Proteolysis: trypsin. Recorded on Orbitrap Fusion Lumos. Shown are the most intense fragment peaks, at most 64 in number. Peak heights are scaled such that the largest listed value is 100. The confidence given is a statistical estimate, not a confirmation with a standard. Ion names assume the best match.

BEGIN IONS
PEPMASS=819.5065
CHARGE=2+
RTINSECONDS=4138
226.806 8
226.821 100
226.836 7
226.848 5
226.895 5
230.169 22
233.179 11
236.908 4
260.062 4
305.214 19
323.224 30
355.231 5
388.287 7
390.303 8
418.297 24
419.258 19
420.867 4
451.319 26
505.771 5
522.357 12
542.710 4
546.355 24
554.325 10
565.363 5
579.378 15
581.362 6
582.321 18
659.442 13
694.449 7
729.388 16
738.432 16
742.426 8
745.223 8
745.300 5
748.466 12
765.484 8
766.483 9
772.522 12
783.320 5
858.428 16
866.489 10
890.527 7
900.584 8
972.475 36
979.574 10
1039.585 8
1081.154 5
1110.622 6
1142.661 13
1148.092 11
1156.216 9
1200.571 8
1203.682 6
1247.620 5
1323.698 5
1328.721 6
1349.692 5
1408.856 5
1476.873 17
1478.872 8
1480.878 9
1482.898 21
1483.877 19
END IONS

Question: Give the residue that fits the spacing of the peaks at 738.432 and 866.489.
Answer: The peaks are 128.057 apart, matching glutamine (Q) with residue mass 128.059.

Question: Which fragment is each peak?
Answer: 451.319 -> y1+ | 522.357 -> y2+ | 738.432 -> y4+ | 866.489 -> y5+ | 979.574 -> y6+ | 418.297 -> b1+ | 546.355 -> b2+ | 659.442 -> b3+ | 772.522 -> b4+ | 900.584 -> b5+ | 1203.682 -> y8-NH3+ | 390.303 -> a1+ | 355.231 -> int QIL | 305.214 -> intact tag

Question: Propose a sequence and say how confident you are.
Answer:
* (+304.21)-IQILQSEAK(+304.21) (almost certain)

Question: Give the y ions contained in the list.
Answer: y1, y2, y4, y5 and y6.

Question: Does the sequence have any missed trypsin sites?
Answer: Zero.